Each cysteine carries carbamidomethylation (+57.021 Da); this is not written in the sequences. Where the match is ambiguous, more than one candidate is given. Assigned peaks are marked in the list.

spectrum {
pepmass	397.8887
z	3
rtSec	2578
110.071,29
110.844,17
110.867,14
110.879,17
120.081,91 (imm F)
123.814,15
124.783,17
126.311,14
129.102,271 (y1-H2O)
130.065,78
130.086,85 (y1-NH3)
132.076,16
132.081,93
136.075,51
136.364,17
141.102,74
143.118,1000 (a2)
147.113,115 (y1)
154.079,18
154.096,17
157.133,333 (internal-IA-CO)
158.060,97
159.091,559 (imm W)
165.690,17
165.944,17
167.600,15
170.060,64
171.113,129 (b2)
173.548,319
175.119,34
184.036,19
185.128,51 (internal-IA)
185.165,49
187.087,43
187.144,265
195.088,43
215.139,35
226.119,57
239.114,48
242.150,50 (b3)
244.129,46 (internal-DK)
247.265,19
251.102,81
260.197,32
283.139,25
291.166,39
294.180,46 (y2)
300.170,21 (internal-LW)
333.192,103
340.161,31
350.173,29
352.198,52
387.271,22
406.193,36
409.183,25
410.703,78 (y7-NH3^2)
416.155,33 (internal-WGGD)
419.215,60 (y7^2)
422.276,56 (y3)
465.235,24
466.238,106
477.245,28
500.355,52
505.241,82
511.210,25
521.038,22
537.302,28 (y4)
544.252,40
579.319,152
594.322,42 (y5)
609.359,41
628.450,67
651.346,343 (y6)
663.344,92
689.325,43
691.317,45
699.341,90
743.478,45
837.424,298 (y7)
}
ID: GIALWGGDKFK
Confidence: very strong, 99%
Mods: none
Molecular formula: C57H86N14O14
Precursor mass error: -0.4 ppm
Bond coverage: 9 of 10
From protein: Eukaryotic translation initiation factor 3 subunit B (Eif3b, Q8JZQ9)
Residues whose order the peaks leave open: G1-I2

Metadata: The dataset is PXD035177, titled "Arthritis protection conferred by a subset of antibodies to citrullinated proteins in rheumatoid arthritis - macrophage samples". Organism of origin: Mus musculus. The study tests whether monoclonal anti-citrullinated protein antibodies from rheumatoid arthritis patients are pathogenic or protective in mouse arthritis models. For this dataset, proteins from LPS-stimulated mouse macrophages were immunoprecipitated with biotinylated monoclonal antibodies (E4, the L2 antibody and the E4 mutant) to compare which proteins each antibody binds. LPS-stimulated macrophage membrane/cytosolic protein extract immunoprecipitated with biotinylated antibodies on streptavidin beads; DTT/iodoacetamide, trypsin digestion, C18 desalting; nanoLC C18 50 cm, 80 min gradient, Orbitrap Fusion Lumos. Experimental condition: material: macrophage protein extract; treatment: LPS stimulation overnight; dose: 500 ng/ml LPS; extract: immunoprecipitation with biotinylated monoclonal antibody. Digestion enzyme: trypsin. Fragmentation was carried out by HCD, with Orbitrap Fusion Lumos as the instrument.